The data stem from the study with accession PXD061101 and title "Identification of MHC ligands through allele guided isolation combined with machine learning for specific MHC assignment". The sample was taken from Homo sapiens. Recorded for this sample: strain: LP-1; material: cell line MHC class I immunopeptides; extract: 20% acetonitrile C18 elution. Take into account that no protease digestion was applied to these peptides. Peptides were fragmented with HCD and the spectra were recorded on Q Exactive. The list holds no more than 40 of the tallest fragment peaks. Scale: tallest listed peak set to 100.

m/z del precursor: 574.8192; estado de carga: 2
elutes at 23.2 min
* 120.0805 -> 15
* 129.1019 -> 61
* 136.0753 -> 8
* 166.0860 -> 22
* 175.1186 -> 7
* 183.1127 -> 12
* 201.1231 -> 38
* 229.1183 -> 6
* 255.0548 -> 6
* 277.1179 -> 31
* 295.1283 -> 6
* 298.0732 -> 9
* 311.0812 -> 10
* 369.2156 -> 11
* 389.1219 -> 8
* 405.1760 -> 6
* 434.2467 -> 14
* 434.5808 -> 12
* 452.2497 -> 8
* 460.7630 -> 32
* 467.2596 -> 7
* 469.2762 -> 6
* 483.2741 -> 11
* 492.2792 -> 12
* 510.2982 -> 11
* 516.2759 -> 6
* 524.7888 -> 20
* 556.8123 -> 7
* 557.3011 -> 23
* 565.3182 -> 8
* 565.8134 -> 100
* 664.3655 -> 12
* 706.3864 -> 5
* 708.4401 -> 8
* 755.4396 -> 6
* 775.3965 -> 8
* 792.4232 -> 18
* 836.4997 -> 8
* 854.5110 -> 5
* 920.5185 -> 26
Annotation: imm(F) = 120.0805, y1 = 166.0860, a2 = 201.1231, b2 = 229.1183, y2-H2O = 277.1179, y2 = 295.1283, y3-H2O = 405.1760, y7-NH3(2+) = 452.2497, y7(2+) = 460.7630, b4-H2O = 467.2596, b8-H2O(2+) = 483.2741, b8(2+) = 492.2792, y8(2+) = 510.2982, p-H2O(2+) = 565.8134, y5 = 664.3655, b6-H2O = 708.4401, y6-NH3 = 775.3965, y6 = 792.4232, b7-H2O = 836.4997, b7 = 854.5110, y7 = 920.5185
First choice: EVKQKLQEF
Confidence in the match: firm
Mods: none
Molecular formula: C52H85N13O16
Backbone bonds with an ion: 6 of 8
Measured neutral mass: 1147.624 Da
Order not fixed by the main ion series: K5-Q7